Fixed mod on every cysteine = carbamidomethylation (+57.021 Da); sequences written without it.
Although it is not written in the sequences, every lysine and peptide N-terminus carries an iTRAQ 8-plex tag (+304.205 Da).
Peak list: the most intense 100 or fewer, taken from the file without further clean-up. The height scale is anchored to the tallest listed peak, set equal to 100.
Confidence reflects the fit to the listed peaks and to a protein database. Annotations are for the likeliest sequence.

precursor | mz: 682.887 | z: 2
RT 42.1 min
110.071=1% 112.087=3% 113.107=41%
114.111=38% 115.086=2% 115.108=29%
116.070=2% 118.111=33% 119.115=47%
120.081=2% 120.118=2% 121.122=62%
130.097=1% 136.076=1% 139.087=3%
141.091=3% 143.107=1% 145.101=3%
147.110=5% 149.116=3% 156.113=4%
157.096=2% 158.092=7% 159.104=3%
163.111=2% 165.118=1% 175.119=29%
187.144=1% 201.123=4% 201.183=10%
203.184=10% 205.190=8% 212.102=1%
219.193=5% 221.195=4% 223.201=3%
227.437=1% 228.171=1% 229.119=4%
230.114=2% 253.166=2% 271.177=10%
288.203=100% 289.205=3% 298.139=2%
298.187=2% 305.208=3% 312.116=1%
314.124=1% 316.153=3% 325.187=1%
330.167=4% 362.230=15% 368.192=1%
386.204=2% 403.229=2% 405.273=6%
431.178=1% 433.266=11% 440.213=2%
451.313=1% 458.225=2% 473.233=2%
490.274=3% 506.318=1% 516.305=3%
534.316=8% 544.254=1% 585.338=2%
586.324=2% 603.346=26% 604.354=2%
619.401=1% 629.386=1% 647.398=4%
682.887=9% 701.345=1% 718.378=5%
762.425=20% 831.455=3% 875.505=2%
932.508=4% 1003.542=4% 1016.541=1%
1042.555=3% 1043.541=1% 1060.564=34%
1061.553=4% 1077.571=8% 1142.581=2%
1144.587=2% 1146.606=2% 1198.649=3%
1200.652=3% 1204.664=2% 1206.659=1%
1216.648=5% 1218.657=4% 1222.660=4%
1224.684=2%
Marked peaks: 175.119 [y1], 288.203 [y2], 403.229 [y3], 603.346 [y5], 718.378 [y6], 831.455 [y7], 932.508 [y8], 1003.542 [y9], 362.230 [b1], 433.266 [b2], 534.316 [b3], 647.398 [b4], 762.425 [b5], 875.505 [b6], 1077.571 [b8], 158.092 [y1-NH3], 271.177 [y2-NH3], 386.204 [y3-NH3], 473.233 [y4-NH3], 585.338 [y5-H2O], 586.324 [y5-NH3], 701.345 [y6-NH3], 516.305 [b3-H2O], 629.386 [b4-H2O], 405.273 [a2], 506.318 [a3], 682.887 [prec²⁺], 201.123 [internal LS], 229.119 [internal LD], 330.167 [internal TLD], 431.178 [internal DLSD], 112.087 [Imm-R-NH3], 113.107 [tag reporter], 114.111 [tag reporter], 115.108 [tag reporter], 118.111 [tag reporter], 119.115 [tag reporter], 120.118 [tag reporter], 121.122 [tag reporter], 289.205 [y2 iso1], 604.354 [y5 iso1]
Top candidate: GATLDLSDLR - 0.99
Formula: C51[13C]7H101N16[15N]O20 | Explained intensity: 75%

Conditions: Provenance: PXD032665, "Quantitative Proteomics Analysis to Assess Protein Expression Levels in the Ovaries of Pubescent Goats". Taxonomy: Capra hircus. Ovarian proteins extracted, trypsin digested, iTRAQ labelled and pooled; Easy-nLC 1200 C18 nano-LC (60 min gradient) coupled to Orbitrap Exploris 480, nano-ESI positive, data-dependent acquisition with HCD. The sample: strain: Anhui white goat; material: ovary; itraq mix: prepubertal and pubertal ovaries. Digested with trypsin.